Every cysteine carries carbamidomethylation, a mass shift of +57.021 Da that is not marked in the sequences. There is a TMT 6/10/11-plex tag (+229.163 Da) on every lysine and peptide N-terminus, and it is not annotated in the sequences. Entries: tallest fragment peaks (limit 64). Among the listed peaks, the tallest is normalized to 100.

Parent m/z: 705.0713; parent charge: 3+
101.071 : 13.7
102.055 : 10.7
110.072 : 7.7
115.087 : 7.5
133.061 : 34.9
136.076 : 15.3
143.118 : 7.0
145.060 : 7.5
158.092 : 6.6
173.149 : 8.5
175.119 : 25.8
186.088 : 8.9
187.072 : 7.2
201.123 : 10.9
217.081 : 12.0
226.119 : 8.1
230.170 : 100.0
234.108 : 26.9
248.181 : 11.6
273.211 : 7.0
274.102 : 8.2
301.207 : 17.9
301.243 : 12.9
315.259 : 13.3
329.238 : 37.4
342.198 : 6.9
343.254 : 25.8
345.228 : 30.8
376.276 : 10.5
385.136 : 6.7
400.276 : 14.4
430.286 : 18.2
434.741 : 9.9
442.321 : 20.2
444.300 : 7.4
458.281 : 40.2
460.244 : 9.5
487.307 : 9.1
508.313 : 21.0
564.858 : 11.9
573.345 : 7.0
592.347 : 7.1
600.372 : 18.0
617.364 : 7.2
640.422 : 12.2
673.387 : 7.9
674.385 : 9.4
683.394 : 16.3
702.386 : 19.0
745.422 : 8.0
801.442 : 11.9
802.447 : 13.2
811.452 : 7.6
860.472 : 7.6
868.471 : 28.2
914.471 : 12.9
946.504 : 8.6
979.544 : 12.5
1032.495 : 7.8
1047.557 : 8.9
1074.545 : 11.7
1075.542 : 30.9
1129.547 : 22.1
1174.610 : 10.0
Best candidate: DLKAELAPDGQGATLR
Confidence: 0.70
Competing matches: something else [0.30]
Measured neutral mass: 2112.192 Da
Labelled peaks: y1 (175.12), y7 (702.39), y9 (914.47), b2 (458.28), b5++ (508.31), b6++ (564.86), b7++ (600.37), y1-NH3 (158.09), a2 (430.29), Q immonium (101.07), E immonium (102.06), intact tag (230.17)

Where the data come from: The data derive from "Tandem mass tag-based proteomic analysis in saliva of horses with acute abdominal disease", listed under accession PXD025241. The sample was sourced from Equus caballus. Experimental condition: material: saliva; mixed conditions: acute abdominal disease and healthy horses with pooled internal standard. Digestion was done with trypsin. For these measurements the instrument was Q Exactive Plus.